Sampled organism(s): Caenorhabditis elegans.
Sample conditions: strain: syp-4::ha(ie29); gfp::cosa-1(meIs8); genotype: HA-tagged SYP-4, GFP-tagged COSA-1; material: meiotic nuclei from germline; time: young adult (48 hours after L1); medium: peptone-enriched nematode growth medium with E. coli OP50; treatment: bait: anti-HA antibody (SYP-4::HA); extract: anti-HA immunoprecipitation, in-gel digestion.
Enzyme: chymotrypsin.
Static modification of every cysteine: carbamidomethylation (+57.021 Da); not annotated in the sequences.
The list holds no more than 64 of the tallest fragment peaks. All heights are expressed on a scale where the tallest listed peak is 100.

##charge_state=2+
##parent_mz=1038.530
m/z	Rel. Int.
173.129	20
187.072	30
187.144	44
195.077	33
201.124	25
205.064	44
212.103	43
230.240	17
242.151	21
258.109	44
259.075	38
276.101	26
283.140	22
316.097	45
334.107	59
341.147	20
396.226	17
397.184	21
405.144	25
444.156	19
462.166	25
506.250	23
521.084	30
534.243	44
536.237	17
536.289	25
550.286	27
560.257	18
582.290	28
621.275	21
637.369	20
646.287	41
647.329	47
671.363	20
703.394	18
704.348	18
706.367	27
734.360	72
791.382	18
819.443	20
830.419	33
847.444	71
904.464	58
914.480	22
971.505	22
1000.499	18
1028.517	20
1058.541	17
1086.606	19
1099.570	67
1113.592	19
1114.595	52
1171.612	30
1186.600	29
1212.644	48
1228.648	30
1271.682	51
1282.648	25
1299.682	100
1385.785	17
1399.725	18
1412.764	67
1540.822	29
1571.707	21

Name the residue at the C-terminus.
Leucine or isoleucine, i.e. L/I.

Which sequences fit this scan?
1. ISPNANHLGPLGGAIQM(ox)GEAL, near certain

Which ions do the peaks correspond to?
a2	173.129
b2	201.124
int. GAI	242.151
int. GEA	258.109
int. PNA	283.140
int. M(ox)GE-H2O	316.097
int. M(ox)GE	334.107
int. PLGGA	396.226
int. PNAN	397.184
int. M(ox)GEA	405.144
int. QM(ox)GE	462.166
int. PNANH	534.243
y5	536.237
y6-H2O	646.287
int. PNANHL	647.329
a7	706.367
b7	734.360
a8	819.443
b8-NH3	830.419
b8	847.444
b9	904.464
a11	1086.606
b11	1114.595
b12	1171.612
b13	1228.648
a14	1271.682
b14-NH3	1282.648
b14	1299.682
b15	1412.764
b16	1540.822

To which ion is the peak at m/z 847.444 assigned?
The ion b8 accounts for m/z 847.444: the first 8 residues (ISPNANHL), charge 1+.

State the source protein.
GB1/RHD3-type G domain-containing protein (atln-1, Q9BMU4), residues 530 to 550.